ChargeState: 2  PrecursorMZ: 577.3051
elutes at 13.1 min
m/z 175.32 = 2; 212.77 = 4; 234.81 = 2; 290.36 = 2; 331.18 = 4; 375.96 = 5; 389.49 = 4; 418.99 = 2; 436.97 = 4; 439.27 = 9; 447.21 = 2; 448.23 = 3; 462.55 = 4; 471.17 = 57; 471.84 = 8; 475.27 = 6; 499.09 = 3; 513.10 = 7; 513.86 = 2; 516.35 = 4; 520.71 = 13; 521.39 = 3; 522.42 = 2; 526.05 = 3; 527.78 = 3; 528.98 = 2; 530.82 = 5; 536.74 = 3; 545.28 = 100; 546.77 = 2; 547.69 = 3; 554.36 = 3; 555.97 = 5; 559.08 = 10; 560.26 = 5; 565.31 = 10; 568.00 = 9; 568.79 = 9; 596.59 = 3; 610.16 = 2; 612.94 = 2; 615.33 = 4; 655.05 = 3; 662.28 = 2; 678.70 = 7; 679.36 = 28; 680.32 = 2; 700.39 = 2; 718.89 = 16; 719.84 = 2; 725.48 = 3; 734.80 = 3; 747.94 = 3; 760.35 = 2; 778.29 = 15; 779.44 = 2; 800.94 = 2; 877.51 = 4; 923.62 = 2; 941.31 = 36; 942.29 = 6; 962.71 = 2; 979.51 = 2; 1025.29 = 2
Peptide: LVYVNKM[Oxidation]DR 0.99
PTMs: oxidation on M7
Calculated mass: 1152.5961 Da
Precursor error: -0.4 ppm
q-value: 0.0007
Measured neutral mass: 1152.596 Da
Fragment ions: 471.17 [y7++]; 941.31 [y7]; 679.36 [y5]; 778.29 [y6]; 520.71 [y8++]; 565.31 [y4]; 568.00 [p-H2O++]; 475.27 [b4]; 942.29 [y7 isotope]; 779.44 [y6 isotope]; 979.51 [b8]; 680.32 [y5 isotope]; 700.39 [b6-NH3]; 760.35 [y6-H2O]

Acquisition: The digesting enzyme was trypsin. Instrument and fragmentation method: LTQ Orbitrap, CID. Low-resolution MS/MS; allow 0.5 m/z on fragment masses.